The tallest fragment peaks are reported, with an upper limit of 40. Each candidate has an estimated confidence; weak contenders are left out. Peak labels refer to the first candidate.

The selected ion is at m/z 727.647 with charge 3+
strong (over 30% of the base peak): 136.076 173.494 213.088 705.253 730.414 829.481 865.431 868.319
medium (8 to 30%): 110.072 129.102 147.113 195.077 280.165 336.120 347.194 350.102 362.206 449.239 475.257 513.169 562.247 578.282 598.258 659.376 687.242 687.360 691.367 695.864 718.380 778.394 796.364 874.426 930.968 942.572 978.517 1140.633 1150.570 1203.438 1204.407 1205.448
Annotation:
y1 +K 147.113
y3 +SQ 362.206
y4 +S 449.239
y5 +E 578.282
y6 +L 691.367
y7 +S 778.394
y8 +S 865.431
y9 +I 978.517
y11 +GD 1150.570
b6 705.253
b7 +Y 868.319
b10 +YGD 1203.438
y1-18 129.102
b6-18 687.242
internal YGD 336.120
H immonium 110.072
Y immonium 136.076
Suggested sequence: HSSDDYYYGDISSLESSQK - 99%
Formula: C93H133N23O38
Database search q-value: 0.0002
Measured neutral mass: 2179.919 Da
Residues the ladder does not order: H1-Y6, G9-D10, S17-Q18
Likely also present: YSDM[+15.9949]IVAAIQAEK, charge 2, m/z 727.86; its peaks: y3 347.194, y4 475.257, b4 513.169, y6 659.376, y7 730.414, b7 796.364, y8 829.481, y9 942.572

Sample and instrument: Taxonomy: Homo sapiens. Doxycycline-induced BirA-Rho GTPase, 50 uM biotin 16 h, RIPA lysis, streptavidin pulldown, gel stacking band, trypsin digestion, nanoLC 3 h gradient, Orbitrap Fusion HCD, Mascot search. Recorded for this sample: material: immortalized podocytes, streptavidin pulldown; treatment: BioID bait Rac1; genotype: wild type. The proteins had been digested by trypsin. Instrument for these spectra: Orbitrap Fusion.